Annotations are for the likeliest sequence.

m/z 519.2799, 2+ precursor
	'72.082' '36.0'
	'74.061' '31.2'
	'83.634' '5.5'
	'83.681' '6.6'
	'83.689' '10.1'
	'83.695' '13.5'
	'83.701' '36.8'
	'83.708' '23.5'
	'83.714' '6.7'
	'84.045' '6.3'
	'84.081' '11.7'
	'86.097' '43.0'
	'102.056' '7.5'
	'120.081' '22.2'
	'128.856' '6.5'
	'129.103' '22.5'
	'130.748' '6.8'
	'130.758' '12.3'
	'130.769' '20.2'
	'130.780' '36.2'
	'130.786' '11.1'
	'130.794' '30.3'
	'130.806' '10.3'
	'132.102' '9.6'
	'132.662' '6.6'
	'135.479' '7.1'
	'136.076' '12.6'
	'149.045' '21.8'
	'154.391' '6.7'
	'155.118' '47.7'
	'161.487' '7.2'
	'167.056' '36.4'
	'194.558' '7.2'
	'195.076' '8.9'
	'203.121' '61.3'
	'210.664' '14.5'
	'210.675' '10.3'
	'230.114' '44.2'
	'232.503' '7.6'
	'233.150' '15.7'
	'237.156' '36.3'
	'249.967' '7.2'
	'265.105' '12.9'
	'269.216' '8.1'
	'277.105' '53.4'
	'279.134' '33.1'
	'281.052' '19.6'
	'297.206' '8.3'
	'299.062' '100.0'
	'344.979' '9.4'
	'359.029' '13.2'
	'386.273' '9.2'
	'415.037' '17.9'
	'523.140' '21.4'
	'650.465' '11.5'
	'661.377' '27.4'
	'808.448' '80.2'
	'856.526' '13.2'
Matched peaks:
y1 +L 132.102
y2 +T 233.150
y6 661.377
y7 +F 808.448
b2 +TQ 230.114
a1 74.061
Imm-V 72.082
Imm-Q-NH3 84.045
Imm-L/I 86.097
Imm-F 120.081
Interpretation: TQFLDTVTL (confidence 70%) / something else (confidence 30%)
Neutral mass: 1036.545 Da

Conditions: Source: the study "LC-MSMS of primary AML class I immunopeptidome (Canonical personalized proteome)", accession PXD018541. In terms of species, the sample is from Homo sapiens. Sample conditions: material: leukemic blasts; clinical group: acute myeloid leukemia; extract: MHC class I peptides. Digestion: none; peptides measured without protease treatment. The mass spectrometer was Q Exactive HF.